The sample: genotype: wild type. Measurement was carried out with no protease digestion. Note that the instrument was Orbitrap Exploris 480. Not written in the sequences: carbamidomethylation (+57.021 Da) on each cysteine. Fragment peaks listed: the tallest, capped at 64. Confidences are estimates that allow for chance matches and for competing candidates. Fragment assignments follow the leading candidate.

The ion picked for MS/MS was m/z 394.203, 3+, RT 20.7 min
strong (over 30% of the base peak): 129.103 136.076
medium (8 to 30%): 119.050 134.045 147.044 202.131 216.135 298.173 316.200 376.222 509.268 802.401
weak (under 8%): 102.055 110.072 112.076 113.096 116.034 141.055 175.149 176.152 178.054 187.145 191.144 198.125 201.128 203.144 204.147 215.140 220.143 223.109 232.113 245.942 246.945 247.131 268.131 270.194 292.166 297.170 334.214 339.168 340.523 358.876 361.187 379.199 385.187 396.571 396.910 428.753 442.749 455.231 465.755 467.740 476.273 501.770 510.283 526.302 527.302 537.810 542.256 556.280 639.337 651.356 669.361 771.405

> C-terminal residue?
That is aspartate (D).

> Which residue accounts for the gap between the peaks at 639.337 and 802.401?
They sit 163.064 apart, and that matches tyrosine (Y) (residue mass 163.063).

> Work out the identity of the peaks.
136.076	imm Y
134.045	y1
509.268	y8^2+
802.401	y6
216.135	int(SK)
476.273	y4
639.337	y5
379.199	b3
187.145	int(TI-CO)
465.755	y7^2+
116.034	y1-H2O
556.280	int(YYKT)
223.109	a2
198.125	int(SK-H2O)
215.140	int(TI)
247.131	y2
467.740	b7^2+
361.187	b3-H2O
455.231	int(KYY)
292.166	int(KY)

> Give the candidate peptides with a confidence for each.
YSKYYKTID
Reliability: confident